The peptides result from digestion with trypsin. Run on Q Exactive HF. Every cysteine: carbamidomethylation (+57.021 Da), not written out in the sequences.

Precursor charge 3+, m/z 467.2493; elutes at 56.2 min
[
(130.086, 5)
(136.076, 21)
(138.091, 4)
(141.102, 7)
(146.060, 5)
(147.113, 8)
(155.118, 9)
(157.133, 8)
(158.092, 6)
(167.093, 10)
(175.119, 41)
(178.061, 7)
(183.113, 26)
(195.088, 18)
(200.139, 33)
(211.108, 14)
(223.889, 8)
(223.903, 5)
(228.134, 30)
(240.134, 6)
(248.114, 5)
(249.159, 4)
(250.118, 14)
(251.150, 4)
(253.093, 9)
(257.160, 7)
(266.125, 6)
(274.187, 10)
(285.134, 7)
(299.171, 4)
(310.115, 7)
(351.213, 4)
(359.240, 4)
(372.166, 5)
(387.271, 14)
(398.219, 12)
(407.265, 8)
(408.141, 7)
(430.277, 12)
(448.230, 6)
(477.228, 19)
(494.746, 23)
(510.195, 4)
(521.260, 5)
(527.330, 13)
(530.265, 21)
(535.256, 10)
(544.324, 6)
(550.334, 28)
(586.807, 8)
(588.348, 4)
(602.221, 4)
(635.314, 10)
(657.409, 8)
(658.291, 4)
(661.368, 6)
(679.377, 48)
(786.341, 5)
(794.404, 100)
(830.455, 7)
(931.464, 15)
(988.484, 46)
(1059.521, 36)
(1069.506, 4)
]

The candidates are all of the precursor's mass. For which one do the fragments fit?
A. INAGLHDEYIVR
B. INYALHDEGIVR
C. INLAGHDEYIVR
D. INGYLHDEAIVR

Which one? C, INLAGHDEYIVR.

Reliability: confident, 99%
Assignments:
* 136.076 = imm Y
* 158.092 = y1-NH3
* 167.093 = internal GH-CO
* 175.119 = y1
* 195.088 = internal GH
* 200.139 = a2
* 211.108 = b2-NH3
* 228.134 = b2
* 253.093 = internal HD
* 257.160 = y2-NH3
* 266.125 = internal AGH
* 274.187 = y2
* 299.171 = internal NLA
* 310.115 = internal GHD
* 387.271 = y3
* 408.141 = internal DEY
* 494.746 = y8++
* 521.260 = y9-H2O++
* 530.265 = y9++
* 550.334 = y4
* 586.807 = y10++
* 635.314 = y11-NH3++
* 661.368 = y5-H2O
* 679.377 = y5
* 794.404 = y6
* 931.464 = y7
* 988.484 = y8
* 1059.521 = y9